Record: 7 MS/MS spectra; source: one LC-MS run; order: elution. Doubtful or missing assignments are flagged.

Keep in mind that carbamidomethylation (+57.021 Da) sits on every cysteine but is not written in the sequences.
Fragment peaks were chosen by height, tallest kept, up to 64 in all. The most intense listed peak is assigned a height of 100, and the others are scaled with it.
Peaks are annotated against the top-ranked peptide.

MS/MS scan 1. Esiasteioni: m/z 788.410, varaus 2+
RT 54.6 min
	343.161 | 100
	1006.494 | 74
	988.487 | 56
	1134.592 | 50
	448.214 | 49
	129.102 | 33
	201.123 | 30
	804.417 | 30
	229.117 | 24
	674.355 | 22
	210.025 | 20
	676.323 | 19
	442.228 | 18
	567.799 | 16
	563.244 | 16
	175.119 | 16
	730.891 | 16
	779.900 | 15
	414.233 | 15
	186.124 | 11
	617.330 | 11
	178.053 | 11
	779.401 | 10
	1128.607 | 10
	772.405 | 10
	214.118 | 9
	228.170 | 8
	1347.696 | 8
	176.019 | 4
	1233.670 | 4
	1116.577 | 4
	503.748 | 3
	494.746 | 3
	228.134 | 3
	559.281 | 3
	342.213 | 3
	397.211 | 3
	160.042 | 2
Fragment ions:
* 175.119 = y1 +R
* 448.214 = y4 +GSE
* 563.244 = y5 +D
* 676.323 = y6 +I
* 804.417 = y7 +K
* 1006.494 = y8 +W[Oxidation]
* 503.748 = y8²⁺
* 1134.592 = y9 +K
* 567.799 = y9²⁺
* 1233.670 = y10 +V
* 617.330 = y10²⁺
* 1347.696 = y11 +N
* 674.355 = y11²⁺
* 730.891 = y12²⁺ +I
* 229.117 = b2 +DI
* 343.161 = b3 +N
* 442.228 = b4 +V
* 772.405 = b6 +KW[Oxidation]
* 1128.607 = b9 +KID
* 988.487 = y8-H2O
* 494.746 = y8-H2O²⁺
* 1116.577 = y9-H2O
* 559.281 = y9-NH3²⁺
* 201.123 = a2
* 414.233 = a4
* 779.401 = parent-H2O²⁺
* 779.900 = parent-NH3²⁺
* 186.124 = int. NV-CO
* 214.118 = int. NV
* 228.134 = int. IN
* 228.170 = int. VK
* 342.213 = int. NVK
Suggested sequence: DINVKW[Oxidation]KIDGSER
Confidence: fairly high, 90%
Residues whose order the peaks leave open: G10-E12

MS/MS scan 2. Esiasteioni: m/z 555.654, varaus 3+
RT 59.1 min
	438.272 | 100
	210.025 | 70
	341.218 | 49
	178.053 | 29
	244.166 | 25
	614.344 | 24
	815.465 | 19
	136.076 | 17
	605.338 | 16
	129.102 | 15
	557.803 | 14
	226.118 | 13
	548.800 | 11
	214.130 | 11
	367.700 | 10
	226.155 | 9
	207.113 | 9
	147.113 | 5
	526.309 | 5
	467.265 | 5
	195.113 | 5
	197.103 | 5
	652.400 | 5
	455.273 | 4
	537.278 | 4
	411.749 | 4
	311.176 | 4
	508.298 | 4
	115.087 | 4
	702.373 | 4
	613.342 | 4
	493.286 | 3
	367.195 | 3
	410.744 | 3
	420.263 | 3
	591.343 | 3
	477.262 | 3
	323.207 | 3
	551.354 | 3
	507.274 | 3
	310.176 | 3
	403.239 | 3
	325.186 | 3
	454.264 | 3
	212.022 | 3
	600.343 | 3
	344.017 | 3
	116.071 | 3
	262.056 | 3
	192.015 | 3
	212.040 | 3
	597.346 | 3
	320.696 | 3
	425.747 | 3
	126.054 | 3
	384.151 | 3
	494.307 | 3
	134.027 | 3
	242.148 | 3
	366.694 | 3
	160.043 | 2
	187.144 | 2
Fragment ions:
* 147.113 = y1 +K
* 244.166 = y2 +P
* 341.218 = y3 +P
* 438.272 = y4 +P
* 551.354 = y5 +I
* 652.400 = y6 +T
* 815.465 = y7 +Y
* 214.130 = b2 +GR
* 455.273 = b4 +P[Oxidation]K
* 526.309 = b5 +A
* 425.747 = b8²⁺ +PQV
* 507.274 = b9²⁺ +Y
* 557.803 = b10²⁺ +T
* 614.344 = b11²⁺ +I
* 129.102 = y1-H2O
* 226.155 = y2-H2O
* 323.207 = y3-H2O
* 420.263 = y4-H2O
* 197.103 = b2-NH3
* 508.298 = b5-H2O
* 367.700 = b7-NH3²⁺
* 548.800 = b10-H2O²⁺
* 605.338 = b11-H2O²⁺
* 195.113 = int. PP
* 226.118 = int. PQ
* 242.148 = int. P[Oxidation]K
* 325.186 = int. PQV
* 136.076 = imm. Y
Suggested sequence: GRP[Oxidation]KAPQVYTIPPPK
Confidence: medium, 75%

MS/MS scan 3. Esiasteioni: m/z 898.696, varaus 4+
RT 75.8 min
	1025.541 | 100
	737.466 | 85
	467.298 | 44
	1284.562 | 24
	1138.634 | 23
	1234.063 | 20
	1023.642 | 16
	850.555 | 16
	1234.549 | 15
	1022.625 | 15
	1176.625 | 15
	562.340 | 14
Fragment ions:
* 1176.625 = y12
* 1234.063 = y24²⁺
* 1284.562 = y25²⁺ +T
* 737.466 = b7
* 850.555 = b8 +I
* 1022.625 = b10 +TA
* 562.340 = b11²⁺ +T
* 467.298 = b9-H2O²⁺
Suggested sequence: RVVVPSVITATGDQSNESNESNEGKASENAATVTK picked at isotope +2
Confidence: low, 45%

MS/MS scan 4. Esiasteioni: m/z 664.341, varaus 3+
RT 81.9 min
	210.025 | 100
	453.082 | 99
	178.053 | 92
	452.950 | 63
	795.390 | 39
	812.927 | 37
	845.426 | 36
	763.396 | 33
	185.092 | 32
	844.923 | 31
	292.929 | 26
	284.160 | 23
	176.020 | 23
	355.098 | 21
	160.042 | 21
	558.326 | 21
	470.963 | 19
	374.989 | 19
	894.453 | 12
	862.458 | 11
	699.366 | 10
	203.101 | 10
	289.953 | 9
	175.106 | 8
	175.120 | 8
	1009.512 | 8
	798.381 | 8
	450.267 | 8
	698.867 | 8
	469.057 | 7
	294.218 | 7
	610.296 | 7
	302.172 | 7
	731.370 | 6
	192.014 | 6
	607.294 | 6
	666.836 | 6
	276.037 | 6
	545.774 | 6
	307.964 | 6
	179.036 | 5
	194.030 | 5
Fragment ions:
* 175.120 = y1 +R
* 545.774 = y9²⁺
* 610.296 = y10²⁺ +E
* 666.836 = y11²⁺ +L
* 795.390 = y13²⁺ +EQ
* 844.923 = y14²⁺ +V
* 894.453 = y15²⁺ +V
* 203.101 = b2 +TT
* 302.172 = b3 +V
* 812.927 = y14-CH4SO²⁺
* 862.458 = y15-CH4SO²⁺
* 185.092 = b2-H2O
* 284.160 = b3-H2O
* 175.106 = a2
* 845.426 = y14²⁺ isotope
Suggested sequence: TTVVEQLEAQNREM[Oxidation]VAR picked at isotope +1
Confidence: fairly high, 90%
Residues whose order the peaks leave open: E5-Q6, A9-A16

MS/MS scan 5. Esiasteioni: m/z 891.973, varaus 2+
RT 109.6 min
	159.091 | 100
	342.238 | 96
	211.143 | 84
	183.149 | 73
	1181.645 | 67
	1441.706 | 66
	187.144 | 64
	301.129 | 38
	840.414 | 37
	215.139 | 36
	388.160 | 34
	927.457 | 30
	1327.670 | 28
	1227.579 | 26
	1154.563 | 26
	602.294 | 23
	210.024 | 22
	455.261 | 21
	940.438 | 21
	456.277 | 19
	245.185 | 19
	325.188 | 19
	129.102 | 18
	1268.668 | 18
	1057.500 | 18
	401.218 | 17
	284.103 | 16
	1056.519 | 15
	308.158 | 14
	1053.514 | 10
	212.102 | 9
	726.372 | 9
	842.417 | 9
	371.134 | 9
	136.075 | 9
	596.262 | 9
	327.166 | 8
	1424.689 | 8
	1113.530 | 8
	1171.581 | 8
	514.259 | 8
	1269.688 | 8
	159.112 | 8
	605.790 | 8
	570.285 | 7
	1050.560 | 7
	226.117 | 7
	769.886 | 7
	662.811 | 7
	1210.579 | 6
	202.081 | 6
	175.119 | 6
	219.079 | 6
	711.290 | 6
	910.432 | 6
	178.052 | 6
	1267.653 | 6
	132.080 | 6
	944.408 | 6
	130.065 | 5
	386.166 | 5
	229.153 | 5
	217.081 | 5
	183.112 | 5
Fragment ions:
* 245.185 = y2 +LI
* 342.238 = y3 +P
* 456.277 = y4 +N
* 1181.645 = y11
* 1268.668 = y12 +S
* 215.139 = b2 +TI
* 401.218 = b3 +W
* 602.294 = b5 +NS
* 1171.581 = b10
* 1327.670 = b12 +GV
* 1441.706 = b13 +N
* 769.886 = b14²⁺ +P
* 910.432 = b8-H2O
* 1154.563 = b10-NH3
* 1210.579 = b11-H2O
* 605.790 = b11-H2O²⁺
* 1424.689 = b13-NH3
* 187.144 = a2
* 183.149 = int. PL-CO
* 202.081 = int. NS
* 211.143 = int. PL
* 212.102 = int. NP
* 226.117 = int. PQ
* 301.129 = int. WN
* 325.188 = int. NPL
* 327.166 = int. PQT
* 386.166 = int. N[Deamidated]GVN
* 388.160 = int. WNS
* 455.261 = int. PQTK
* 570.285 = int. PQTKN[Deamidated]
* 159.091 = imm. W
Suggested sequence: TIWNSPQTKN[Deamidated]GVNPLI
Confidence: fairly high, 95%
Source protein: NAD(P)H-quinone oxidoreductase subunit I, chloroplastic (ndhI, P56755)
Residues whose order the peaks leave open: T1-I2, P6-N10, G11-V12

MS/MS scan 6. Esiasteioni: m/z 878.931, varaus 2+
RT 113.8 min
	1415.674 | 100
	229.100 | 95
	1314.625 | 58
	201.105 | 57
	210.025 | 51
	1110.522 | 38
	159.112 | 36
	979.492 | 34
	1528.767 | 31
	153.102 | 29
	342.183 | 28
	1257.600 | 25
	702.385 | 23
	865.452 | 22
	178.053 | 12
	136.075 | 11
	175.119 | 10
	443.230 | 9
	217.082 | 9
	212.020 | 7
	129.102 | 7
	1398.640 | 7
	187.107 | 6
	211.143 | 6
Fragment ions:
* 175.119 = y1 +R
* 702.385 = y6
* 865.452 = y7 +Y
* 979.492 = y8 +N
* 1110.522 = y9 +M
* 1257.600 = y10 +F
* 1314.625 = y11 +G
* 1415.674 = y12 +T
* 1528.767 = y13 +I
* 229.100 = b2 +PM
* 342.183 = b3 +I
* 443.230 = b4 +T
* 1398.640 = y12-NH3
* 201.105 = a2
* 136.075 = imm. Y
Suggested sequence: PMITGFMNYGQQTLR
Confidence: high, 99%
Source protein: NAD(P)H-quinone oxidoreductase subunit I, chloroplastic (ndhI, P56755)
Peptide ends: one end was not made by the enzyme
Residues whose order the peaks leave open: P1-M2, G10-L14

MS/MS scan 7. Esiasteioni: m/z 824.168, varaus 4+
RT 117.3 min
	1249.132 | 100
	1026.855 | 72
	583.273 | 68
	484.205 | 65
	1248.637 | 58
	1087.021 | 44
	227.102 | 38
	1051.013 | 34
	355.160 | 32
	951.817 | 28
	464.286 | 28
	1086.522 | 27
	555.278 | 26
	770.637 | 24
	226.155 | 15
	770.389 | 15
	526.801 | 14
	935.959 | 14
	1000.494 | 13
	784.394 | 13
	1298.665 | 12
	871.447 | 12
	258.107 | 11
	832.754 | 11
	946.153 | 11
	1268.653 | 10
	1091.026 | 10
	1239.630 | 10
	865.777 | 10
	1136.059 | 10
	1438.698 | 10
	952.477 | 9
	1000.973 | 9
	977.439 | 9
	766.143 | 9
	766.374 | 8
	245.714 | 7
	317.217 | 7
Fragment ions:
* 317.217 = y3 +LGK
* 464.286 = y4 +F
* 526.801 = y9²⁺
* 1268.653 = y11 +TD
* 784.394 = y14²⁺ +AEV
* 871.447 = y16²⁺ +SS
* 935.959 = y17²⁺ +E
* 1000.494 = y18²⁺ +E
* 1051.013 = y19²⁺ +T
* 1086.522 = y20²⁺ +A
* 1136.059 = y21²⁺ +V
* 1248.637 = y23²⁺ +PK
* 832.754 = y23³⁺
* 865.777 = y24³⁺ +V
* 1026.855 = y28³⁺
* 770.389 = y28⁴⁺
* 1239.630 = y23-H2O²⁺
* 355.160 = int. PEQ
* 484.205 = int. PEQE
* 583.273 = int. PEQEV
* 770.637 = y28⁴⁺ isotope
* 1087.021 = y20²⁺ isotope
* 1249.132 = y23²⁺ isotope
Suggested sequence: NVPEQEVPKVATEESSAEVTDRGLFDFLGK picked at isotope +2
Confidence: fairly high, 90%
Source protein: Dehydrin ERD14 (ERD14, P42763)
Residues whose order the peaks leave open: N1-V2, P3-E6, P8-K9, A17-V19, T20-D21, R22-D26, L28-K30

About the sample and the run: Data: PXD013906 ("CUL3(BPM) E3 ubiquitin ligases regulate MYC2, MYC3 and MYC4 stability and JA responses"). The sample material stems from Arabidopsis thaliana. Experimental condition: material: seedlings; genotype: 35S:GFP-BPM6 overexpression; extract: co-immunoprecipitation. The digestion used trypsin. Instrument of acquisition: Q Exactive.